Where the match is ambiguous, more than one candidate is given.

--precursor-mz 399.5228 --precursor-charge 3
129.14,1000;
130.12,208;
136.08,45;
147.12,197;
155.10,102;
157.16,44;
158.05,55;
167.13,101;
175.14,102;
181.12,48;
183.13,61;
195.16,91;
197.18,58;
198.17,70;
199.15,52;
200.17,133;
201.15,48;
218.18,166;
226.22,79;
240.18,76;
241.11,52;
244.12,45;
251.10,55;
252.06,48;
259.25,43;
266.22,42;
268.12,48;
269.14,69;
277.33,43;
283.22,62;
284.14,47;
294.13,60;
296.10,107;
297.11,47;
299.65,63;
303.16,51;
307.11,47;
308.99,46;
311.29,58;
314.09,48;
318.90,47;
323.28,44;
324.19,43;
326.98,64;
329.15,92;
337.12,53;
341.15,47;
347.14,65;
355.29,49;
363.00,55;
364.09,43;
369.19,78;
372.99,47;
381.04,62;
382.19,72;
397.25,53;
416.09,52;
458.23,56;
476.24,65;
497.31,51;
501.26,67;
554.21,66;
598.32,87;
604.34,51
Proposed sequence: AKS[+79.9663]PEKEEAK
Confidence in the match: almost certain
Modifications: phosphorylation on S3; Precursor error: -1.7 ppm; Intensity explained: 35%; Protein: Neurofilament heavy polypeptide (Nefh, P19246); Precursor neutral mass: 1195.547 Da; Stretches of unproven order: A1-K2, S3-E5
Identified fragments: 147.12 is y1+, 218.18 is y2+, 347.14 is y3+, 476.24 is y4+, 604.34 is y5+, 200.17 is b2+, 129.14 is y1-H2O+, 329.15 is y3-H2O+, 269.14 is b3-H3PO4+

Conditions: In terms of species, the sample is from Mus musculus. Sample conditions: material: spinal cord lysate; extract: SDS-PAGE gel slice, in-gel trypsin digest. Which instrument? Orbitrap Fusion Lumos. Expect fragment mass errors of up to 0.5 m/z.